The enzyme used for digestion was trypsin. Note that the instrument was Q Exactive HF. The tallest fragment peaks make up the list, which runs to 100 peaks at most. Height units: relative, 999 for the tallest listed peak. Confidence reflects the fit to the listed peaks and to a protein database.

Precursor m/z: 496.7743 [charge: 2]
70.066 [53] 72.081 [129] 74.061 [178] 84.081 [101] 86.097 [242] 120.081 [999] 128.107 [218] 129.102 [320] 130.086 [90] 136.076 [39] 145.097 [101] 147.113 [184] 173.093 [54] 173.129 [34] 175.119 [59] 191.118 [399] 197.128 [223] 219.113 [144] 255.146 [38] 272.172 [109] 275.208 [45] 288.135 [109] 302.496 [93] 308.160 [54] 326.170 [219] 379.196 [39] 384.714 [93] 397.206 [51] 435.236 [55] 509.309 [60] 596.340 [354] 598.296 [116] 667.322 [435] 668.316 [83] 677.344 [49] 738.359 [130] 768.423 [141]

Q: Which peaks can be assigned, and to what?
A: 147.113 = y1; 275.208 = y2; 509.309 = y4; 596.340 = y5; 768.423 = y7; 384.714 = y7²⁺; 326.170 = b3; 397.206 = b4; 129.102 = y1-H2O; 130.086 = y1-NH3; 308.160 = b3-H2O; 379.196 = b4-H2O; 197.128 = a2; 145.097 = int TA-CO; 173.093 = int TA; 74.061 = imm. T; 84.081 = imm. K-NH3; 86.097 = imm. L/I; 120.081 = imm. F

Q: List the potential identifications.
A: (pyro)-QITASSFKK, near certain, 99%

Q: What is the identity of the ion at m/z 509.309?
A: The peak at m/z 509.309 comes from y4, that is, the last 4 residues (SFKK), charge 1+.

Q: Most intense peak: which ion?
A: m/z: 120.081 | Ion: imm. F | Description: the immonium ion of phenylalanine